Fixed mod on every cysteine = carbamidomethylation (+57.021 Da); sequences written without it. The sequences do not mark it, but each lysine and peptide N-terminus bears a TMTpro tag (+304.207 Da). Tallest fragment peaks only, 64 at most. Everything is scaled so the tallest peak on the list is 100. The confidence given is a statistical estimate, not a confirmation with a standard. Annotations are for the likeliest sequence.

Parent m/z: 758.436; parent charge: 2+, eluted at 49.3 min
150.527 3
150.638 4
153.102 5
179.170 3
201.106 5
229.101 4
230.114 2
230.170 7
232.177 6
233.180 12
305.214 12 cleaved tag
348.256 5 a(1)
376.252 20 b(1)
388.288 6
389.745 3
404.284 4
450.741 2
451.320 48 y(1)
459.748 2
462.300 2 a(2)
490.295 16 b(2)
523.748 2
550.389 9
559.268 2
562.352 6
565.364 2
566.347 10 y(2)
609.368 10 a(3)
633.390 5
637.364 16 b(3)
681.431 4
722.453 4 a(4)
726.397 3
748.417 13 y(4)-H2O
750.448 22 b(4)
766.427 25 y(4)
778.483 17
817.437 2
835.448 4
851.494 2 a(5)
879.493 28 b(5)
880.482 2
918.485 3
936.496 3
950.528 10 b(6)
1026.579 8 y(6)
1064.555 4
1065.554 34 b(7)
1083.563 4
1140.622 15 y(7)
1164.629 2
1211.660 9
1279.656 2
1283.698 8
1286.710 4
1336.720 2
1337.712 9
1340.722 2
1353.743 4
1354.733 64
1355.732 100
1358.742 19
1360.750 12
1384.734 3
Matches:
- ANFIEADK (0.99)
Bonds covered: 7 of 7; Precursor neutral mass: 1514.857 Da; Order taken from the database: none

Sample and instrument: The biological material was derived from Mus musculus. The enzyme used for digestion was trypsin. Fragmentation used: HCD.